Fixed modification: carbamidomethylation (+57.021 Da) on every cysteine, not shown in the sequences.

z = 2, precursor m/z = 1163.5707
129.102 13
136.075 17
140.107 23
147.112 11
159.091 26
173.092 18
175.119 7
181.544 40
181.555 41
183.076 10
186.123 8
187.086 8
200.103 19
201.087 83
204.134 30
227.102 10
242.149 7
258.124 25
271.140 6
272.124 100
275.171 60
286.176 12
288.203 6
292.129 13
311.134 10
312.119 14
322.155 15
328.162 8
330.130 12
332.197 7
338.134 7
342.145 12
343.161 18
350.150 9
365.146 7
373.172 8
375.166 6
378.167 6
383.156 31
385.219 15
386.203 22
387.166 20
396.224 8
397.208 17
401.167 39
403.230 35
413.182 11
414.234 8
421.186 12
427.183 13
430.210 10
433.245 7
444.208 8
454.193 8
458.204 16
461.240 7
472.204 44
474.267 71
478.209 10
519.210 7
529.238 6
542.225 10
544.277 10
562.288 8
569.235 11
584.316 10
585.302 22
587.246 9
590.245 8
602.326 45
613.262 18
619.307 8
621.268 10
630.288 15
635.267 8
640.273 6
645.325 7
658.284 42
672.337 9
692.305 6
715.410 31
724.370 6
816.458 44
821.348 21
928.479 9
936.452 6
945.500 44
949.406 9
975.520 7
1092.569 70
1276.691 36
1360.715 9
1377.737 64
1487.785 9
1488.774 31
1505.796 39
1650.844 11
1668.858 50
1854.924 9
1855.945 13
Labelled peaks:
147.112  y1 +K
204.134  y2 +G
275.171  y3 +A
403.230  y4 +Q
474.267  y5 +A
602.326  y6 +Q
715.410  y7 +L
816.458  y8 +T
945.500  y9 +E
1092.569  y10 +F
1276.691  y11 +K[Propionyl]
1377.737  y12 +T
1505.796  y13 +Q
1668.858  y14 +Y
1854.924  y15 +W
201.087  b2 +AE
272.124  b3 +A
401.167  b4 +E
472.204  b5 +A
658.284  b6 +W
821.348  b7 +Y
949.406  b8 +Q
129.102  y1-H2O
186.123  y2-H2O
385.219  y4-H2O
386.203  y4-NH3
585.302  y6-NH3
928.479  y9-NH3
1360.715  y12-NH3
1487.785  y13-H2O
1488.774  y13-NH3
1650.844  y14-H2O
183.076  b2-H2O
383.156  b4-H2O
454.193  b5-H2O
640.273  b6-H2O
173.092  a2
373.172  a4
444.208  a5
630.288  a6
200.103  int QA
242.149  int LQ
258.124  int AW
271.140  int AQA
286.176  int TK[Propionyl]
292.129  int YQ
312.119  int EAE-H2O
322.155  int WY-CO
328.162  int QAQ
330.130  int EAE
332.197  int K[Propionyl]F
350.150  int WY
378.167  int FET
387.166  int EAW
396.224  int QTK[Propionyl]-H2O
414.234  int QTK[Propionyl]
421.186  int AWY
433.245  int TK[Propionyl]F
458.204  int AEAW
461.240  int K[Propionyl]FE
478.209  int WYQ
562.288  int TK[Propionyl]FE
136.075  imm Y
159.091  imm W
Proposed sequence: AEAEAWYQTK[Propionyl]FETLQAQAGK (prob. 90%)
Error: -0.4 ppm
Intensity explained: 79%
Protein: Keratin, type II cytoskeletal 7 (KRT7, P08729)
Protein positions: 277-296
Protein's organism: Homo sapiens
Observed mass: 2325.127 Da
Order not fixed by the main ion series: A1-E2

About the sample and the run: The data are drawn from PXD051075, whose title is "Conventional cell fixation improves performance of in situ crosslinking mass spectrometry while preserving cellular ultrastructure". Organisms in this study: Escherichia coli and Homo sapiens. The sample: strain: A549; material: cells; treatment: 4% formaldehyde fixation; dose: 1 mM labeling reagent; time: 30 min labeling; medium: Ham's F-12K with 10% FBS. Cleavage enzyme: trypsin. Recorded with HCD fragmentation (instrument: Orbitrap Eclipse).